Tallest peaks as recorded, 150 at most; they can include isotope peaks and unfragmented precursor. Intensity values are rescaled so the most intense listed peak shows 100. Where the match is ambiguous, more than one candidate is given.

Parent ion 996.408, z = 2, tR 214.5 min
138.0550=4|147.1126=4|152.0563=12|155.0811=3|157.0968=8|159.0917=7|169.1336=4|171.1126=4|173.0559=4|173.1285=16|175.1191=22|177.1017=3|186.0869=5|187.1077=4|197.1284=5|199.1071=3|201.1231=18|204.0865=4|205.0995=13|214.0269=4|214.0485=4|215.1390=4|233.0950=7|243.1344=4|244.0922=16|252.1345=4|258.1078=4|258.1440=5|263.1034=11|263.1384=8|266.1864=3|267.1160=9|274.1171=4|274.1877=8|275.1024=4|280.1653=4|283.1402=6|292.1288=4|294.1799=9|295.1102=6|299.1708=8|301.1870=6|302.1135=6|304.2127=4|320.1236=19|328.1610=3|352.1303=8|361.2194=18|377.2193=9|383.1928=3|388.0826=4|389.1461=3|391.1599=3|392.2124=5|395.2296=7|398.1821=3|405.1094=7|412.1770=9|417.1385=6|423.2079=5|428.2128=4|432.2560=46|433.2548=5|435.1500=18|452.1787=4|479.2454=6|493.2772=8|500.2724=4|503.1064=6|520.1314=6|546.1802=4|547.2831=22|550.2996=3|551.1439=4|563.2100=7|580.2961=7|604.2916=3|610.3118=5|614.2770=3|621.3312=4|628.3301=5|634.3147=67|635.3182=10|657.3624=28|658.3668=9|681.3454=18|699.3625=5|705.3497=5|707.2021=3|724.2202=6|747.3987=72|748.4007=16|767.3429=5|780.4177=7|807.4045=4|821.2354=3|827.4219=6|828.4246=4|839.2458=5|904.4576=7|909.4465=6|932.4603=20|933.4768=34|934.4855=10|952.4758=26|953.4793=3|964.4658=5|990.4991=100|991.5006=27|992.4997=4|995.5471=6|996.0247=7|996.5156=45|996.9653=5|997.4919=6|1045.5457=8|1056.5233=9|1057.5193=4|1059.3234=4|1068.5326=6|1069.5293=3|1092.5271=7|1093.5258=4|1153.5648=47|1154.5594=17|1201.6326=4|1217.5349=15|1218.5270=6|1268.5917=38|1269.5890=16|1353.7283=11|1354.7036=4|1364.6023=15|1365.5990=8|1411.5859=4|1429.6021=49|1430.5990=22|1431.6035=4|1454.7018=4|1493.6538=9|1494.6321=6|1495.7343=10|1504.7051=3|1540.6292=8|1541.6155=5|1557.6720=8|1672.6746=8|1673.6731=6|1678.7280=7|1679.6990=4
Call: N[Deamidated]GFDQC[Carboxymethyl]DYGWLSDASVR
Assignment confidence: 0.98
Chemical formula: C85H118N22O32S | Calculated mass: 1990.8003 Da | Explained intensity: 55% | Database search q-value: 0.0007
Peak identities: {"990.4991": "y9", "747.3987": "y7", "634.3147": "y6", "1429.6021": "y12", "1153.5648": "y10", "432.2560": "y4", "1268.5917": "y11", "933.4768": "y8", "991.5006": "y9 isotope", "1430.5990": "y12 isotope", "175.1191": "y1", "547.2831": "y5", "320.1236": "b3", "361.2194": "y3", "201.1231": "LS internal", "435.1500": "b4", "1154.5594": "y10 isotope", "244.0922": "DQ internal", "748.4007": "y7 isotope", "173.1285": "LS-CO internal", "1269.5890": "y11 isotope", "263.1034": "FD internal", "635.3182": "y6 isotope", "934.4855": "y8 isotope", "1557.6720": "y13", "274.1877": "y2", "1540.6292": "y13-NH3", "1672.6746": "y14", "563.2100": "b5", "405.1094": "DQC[Carboxymethyl] internal", "159.0917": "immonium W", "1673.6731": "y14 isotope", "520.1314": "DQC[Carboxymethyl]D internal", "417.1385": "b4-H2O", "302.1135": "b3-H2O", "724.2202": "b6", "839.2458": "b7", "258.1440": "ASV internal", "546.1802": "b5-NH3", "992.4997": "y9 2nd isotope", "292.1288": "a3", "1431.6035": "y12 2nd isotope", "173.0559": "b2", "1411.5859": "y12-H2O", "187.1077": "SV internal", "391.1599": "FDQ internal", "821.2354": "b7-H2O", "707.2021": "b6-NH3"}

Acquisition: Species in the dataset: Callithrix jacchus and Mus musculus. Sample details: health: normal; time: adult; extract: postsynaptic density fraction. The protease used was trypsin. Fragmentation was carried out by HCD, with Q Exactive HF-X as the instrument.